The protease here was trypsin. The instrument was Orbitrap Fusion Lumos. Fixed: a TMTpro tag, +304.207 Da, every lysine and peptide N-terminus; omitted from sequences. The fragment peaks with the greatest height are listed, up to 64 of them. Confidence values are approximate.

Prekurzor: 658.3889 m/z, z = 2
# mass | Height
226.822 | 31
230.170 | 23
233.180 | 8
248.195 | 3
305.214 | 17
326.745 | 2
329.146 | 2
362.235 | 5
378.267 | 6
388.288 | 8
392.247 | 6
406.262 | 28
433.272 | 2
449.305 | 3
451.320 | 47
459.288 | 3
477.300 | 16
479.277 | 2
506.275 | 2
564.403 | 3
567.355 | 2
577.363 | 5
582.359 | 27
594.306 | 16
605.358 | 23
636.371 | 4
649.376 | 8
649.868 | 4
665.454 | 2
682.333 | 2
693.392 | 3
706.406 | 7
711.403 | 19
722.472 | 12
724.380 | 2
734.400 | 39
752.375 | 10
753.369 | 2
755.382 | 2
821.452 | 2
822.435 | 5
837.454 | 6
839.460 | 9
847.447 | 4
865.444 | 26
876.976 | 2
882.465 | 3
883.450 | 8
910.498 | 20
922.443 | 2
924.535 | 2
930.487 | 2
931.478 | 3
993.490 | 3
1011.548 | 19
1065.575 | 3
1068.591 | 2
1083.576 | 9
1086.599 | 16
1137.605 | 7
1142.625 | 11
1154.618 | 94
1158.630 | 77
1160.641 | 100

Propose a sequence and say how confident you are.
1. SSDGTIK (prob. 99%)

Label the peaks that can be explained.
cleaved tag = 305.214; b1 = 392.247; y1 = 451.320; b2 = 479.277; y2 = 564.403; b3 = 594.306; precursor-H2O(2+) = 649.376; precursor-NH3(2+) = 649.868; y3 = 665.454; y4 = 722.472; a5 = 724.380; b5 = 752.375; b6-H2O = 847.447; y6 = 924.535

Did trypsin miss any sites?
Zero missed sites.